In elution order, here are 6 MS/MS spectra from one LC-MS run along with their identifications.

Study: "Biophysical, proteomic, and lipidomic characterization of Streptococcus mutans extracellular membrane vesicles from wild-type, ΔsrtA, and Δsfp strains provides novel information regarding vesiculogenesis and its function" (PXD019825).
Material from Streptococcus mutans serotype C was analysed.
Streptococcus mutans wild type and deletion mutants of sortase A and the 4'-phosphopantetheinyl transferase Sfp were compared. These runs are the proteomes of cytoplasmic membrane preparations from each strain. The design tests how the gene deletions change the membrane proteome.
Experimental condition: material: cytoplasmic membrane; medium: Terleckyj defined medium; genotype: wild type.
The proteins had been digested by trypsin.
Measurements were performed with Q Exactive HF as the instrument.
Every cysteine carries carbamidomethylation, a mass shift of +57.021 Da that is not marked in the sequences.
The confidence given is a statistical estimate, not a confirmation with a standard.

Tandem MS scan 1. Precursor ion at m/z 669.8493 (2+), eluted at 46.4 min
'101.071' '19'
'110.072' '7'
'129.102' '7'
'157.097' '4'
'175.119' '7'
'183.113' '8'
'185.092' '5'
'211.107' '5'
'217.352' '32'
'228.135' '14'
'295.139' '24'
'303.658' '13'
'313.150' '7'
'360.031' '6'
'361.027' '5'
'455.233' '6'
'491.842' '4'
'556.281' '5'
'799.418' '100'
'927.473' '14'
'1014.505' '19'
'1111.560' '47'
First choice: INPSQPNWINR (0.99)
Fragment ions: 101.07 imm(Q); 157.10 int(PS-CO); 175.12 y1; 185.09 int(PS); 211.11 b2-NH3; 228.14 b2; 295.14 int(PSQ-H2O); 313.15 int(PSQ); 556.28 y9^2; 799.42 y6; 927.47 y7; 1014.51 y8; 1111.56 y9

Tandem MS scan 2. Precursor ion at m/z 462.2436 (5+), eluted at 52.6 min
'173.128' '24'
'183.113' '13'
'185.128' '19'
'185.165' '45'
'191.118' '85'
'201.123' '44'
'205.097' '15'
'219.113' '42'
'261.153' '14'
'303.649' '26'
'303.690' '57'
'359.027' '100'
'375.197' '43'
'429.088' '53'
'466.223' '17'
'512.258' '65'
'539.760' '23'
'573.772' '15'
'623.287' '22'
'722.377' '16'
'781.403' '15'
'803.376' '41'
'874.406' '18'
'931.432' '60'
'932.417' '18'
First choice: FALVEKADKQVFGAYQHNGGK (0.90)
Fragment ions: 185.13 int(AL); 191.12 a2; 205.10 int(FG); 219.11 b2; 261.15 y3; 375.20 y4; 466.22 y9^2; 512.26 y5; 539.76 y10^2; 623.29 y6-NH3; 803.38 y7; 874.41 y8; 931.43 y9

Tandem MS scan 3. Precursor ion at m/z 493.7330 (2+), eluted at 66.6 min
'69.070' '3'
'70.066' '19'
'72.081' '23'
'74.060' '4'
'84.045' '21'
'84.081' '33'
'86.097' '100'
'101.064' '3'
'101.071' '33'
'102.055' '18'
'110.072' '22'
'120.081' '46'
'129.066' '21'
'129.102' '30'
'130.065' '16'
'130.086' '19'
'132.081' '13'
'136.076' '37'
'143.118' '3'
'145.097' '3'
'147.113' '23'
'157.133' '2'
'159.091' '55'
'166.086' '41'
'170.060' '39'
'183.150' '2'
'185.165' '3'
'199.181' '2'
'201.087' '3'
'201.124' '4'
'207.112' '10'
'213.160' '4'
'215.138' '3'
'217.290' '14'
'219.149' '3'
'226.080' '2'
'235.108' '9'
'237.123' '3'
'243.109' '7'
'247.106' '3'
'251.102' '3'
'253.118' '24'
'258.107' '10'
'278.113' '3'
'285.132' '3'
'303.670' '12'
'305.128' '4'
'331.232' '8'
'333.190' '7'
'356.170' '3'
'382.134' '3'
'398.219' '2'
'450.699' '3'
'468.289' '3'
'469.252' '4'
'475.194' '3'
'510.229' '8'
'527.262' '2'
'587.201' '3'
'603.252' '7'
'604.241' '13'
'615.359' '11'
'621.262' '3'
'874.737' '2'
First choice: QSYNQISF (0.90)
Fragment ions: 84.05 imm(Q-NH3); 86.10 imm(L/I); 101.07 a1; 120.08 imm(F); 136.08 imm(Y); 166.09 y1; 235.11 y2-H2O; 253.12 y2; 475.19 b4-H2O; 603.25 b5-H2O; 604.24 b5-NH3; 621.26 b5

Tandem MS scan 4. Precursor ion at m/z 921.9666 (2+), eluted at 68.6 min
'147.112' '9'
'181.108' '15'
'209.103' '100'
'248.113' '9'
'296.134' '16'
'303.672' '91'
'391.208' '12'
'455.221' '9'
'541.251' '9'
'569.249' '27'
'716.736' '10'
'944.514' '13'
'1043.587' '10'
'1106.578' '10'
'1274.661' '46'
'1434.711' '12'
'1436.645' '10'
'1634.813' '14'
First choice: HASICPASAQAFENLVK (0.90)
Fragment ions: 147.11 y1; 181.11 a2; 209.10 b2; 296.13 b3; 391.21 b4-H2O; 455.22 int(PASAQ); 541.25 a5; 569.25 b5; 1106.58 y10; 1274.66 y12; 1434.71 y13; 1634.81 y15

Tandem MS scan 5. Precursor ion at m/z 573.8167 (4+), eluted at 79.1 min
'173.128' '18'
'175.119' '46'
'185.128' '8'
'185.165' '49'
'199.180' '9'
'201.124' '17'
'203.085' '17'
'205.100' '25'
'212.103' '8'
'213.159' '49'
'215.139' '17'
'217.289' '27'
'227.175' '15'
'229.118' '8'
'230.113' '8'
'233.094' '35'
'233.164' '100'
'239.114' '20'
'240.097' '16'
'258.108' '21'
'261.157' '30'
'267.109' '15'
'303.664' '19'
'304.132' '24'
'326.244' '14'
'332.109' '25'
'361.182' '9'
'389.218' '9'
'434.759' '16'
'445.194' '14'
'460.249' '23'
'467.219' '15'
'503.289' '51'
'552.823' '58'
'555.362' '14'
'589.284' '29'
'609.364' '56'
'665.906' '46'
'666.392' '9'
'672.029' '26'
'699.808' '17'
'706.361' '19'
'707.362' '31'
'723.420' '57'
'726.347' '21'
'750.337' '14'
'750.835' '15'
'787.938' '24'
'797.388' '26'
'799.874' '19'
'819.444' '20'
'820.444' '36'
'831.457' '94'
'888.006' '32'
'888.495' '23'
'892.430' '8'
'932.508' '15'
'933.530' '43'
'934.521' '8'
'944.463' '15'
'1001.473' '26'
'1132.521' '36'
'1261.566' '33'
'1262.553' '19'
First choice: FIQEISEDLLVHQGLARPAR (0.99)
Fragment ions: 175.12 y1; 233.16 a2; 261.16 b2; 326.24 int(LLV); 332.11 int(SED); 389.22 b3; 434.76 y8^2; 445.19 int(ISED); 503.29 y9^2; 552.82 y10^2; 609.36 y11^2; 665.91 y12^2; 723.42 y13^2; 787.94 y14^2; 831.46 y15^2; 888.01 y16^2

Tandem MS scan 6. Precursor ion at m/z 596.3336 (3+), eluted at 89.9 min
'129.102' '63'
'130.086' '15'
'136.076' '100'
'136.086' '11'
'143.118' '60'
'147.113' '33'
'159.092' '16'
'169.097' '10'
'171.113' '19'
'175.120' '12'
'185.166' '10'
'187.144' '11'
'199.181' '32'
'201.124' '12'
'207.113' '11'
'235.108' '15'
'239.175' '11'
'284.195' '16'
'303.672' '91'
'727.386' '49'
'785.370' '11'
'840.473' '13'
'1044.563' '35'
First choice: GILLTGSTGFLGCHLLK (0.90)
Fragment ions: 129.10 y1-H2O; 130.09 y1-NH3; 143.12 a2; 147.11 y1; 171.11 b2; 187.14 y3^2; 284.20 b3; 727.39 y6; 840.47 y7; 1044.56 y9